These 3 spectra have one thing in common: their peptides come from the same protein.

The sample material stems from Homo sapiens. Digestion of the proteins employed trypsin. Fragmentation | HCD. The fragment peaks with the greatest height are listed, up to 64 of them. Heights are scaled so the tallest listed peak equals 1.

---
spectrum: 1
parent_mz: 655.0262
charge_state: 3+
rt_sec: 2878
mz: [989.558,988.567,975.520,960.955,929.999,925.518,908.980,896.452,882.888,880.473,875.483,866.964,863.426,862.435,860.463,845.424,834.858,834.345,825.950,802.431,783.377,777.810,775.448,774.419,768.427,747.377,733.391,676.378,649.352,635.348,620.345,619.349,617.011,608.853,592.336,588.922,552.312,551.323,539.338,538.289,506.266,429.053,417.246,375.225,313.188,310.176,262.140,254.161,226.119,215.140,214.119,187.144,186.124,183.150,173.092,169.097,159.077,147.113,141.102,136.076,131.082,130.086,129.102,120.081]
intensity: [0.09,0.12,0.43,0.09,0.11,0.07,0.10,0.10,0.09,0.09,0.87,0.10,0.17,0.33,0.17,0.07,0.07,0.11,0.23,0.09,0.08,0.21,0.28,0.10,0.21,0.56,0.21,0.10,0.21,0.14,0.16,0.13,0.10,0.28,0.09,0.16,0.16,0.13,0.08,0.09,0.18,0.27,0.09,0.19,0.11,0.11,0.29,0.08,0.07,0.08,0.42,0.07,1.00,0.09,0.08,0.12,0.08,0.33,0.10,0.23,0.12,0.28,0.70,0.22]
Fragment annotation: y1 +K (147.11), y2 +D (262.14), y3 +L (375.23), y4 +M (506.27), y5 +L (619.35), y5++ (310.18), y6 +N (733.39), y7 +E (862.44), y8 +L (975.52), y9++ +K (552.31), y10++ +L (608.85), y13++ +YRD (825.95), y14++ +V (875.48), y15+++ +V (617.01), b2 +NV (214.12), b3 +V (313.19), b6 +YRD (747.38), b7 +L (860.46), b8 +K (988.57), b9++ +L (551.32), b15++ (908.98), y1-H2O (129.10), y1-NH3 (130.09), y14-NH3++ (866.96), a2 (186.12), precursor-NH3+++ (649.35), immonium Y (136.08)
Possible peptides:
#1 NVVYRDLKLENLMLDK 99%

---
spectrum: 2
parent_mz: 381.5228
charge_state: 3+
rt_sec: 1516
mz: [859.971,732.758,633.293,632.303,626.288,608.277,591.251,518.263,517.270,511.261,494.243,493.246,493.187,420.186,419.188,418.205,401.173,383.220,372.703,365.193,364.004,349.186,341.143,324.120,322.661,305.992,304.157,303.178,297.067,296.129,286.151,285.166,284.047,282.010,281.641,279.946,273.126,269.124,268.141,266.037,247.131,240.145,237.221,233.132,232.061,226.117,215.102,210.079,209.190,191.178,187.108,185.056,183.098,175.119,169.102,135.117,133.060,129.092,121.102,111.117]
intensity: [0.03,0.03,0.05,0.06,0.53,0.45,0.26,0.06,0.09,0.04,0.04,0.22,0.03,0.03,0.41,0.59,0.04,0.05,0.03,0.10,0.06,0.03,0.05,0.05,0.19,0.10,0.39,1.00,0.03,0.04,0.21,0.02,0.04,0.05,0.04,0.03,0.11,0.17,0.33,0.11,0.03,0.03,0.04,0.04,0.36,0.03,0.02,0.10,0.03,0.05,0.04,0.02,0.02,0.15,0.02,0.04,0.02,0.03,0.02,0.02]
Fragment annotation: y1 +R (175.12), y2 +Q (303.18), y3 +D (418.21), y4 +V (517.27), y5 +D (632.30), b2 +ER (286.15), b4 +PQ (511.26), b5 +D (626.29), y2-H2O (285.17), b2-H2O (268.14), b2-NH3 (269.12), b3-H2O (365.19), b3-H2O++ (183.10), b4-H2O++ (247.13), b5-H2O (608.28), internal DV-CO (187.11), internal DV (215.10), internal PQ (226.12), internal PQD (341.14)
Possible peptides:
#1 ERPQDVDQR 99%

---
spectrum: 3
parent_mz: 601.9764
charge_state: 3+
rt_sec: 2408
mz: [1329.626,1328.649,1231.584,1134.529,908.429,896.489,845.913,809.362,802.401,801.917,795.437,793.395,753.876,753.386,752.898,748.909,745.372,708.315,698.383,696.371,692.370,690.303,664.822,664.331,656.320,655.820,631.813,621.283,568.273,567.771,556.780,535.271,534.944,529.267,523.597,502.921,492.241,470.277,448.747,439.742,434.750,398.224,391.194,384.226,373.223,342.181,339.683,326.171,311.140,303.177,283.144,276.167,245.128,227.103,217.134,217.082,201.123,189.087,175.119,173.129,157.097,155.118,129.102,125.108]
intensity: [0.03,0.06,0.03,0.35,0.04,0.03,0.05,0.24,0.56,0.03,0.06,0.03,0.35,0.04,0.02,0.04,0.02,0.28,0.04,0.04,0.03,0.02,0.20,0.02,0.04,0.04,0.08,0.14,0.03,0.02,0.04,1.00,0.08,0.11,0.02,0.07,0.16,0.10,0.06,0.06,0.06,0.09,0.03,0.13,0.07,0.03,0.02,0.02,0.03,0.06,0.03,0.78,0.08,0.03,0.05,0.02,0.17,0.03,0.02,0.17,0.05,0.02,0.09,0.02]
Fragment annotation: y1 +R (175.12), y2 +T (276.17), y3 +D (391.19), y4 +T (492.24), y5 +E (621.28), y6 +S (708.32), y7 +T (809.36), y8 +V (908.43), y10 +PQ[Deamidated] (1134.53), y10++ (567.77), y11++ +K (631.81), y13++ +PF (753.88), y13+++ (502.92), y14++ +P (802.40), y14+++ (535.27), y15++ +S (845.91), b2 +LS (201.12), b7++ (384.23), b8 +Q[Deamidated] (896.49), b8++ (448.75), y6-H2O (690.30), y14-H2O++ (793.40), b8-H2O++ (439.74), a2 (173.13), internal TS (189.09), internal SE (217.08), internal PF-CO (217.13), internal PQ[Deamidated] (227.10), internal PF (245.13), internal PQ[Deamidated]V (326.17), internal PPF (342.18), internal PFK (373.22), internal PPFK (470.28), internal PPFKPQ[Deamidated] (696.37), internal PFKPQ[Deamidated]V (698.38), y10++ isotope (568.27)
Possible peptides:
#1 LSPPFKPQ[Deamidated]VTSETDTR 99%

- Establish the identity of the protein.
  RAC-alpha serine/threonine-protein kinase (AKT1, P31749).

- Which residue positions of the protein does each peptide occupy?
  ERPQDVDQR (40-48), NVVYRDLKLENLMLDK (269-284), LSPPFKPQVTSETDTR (421-436).

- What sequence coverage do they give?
  9%, that is 41 of 480 residues.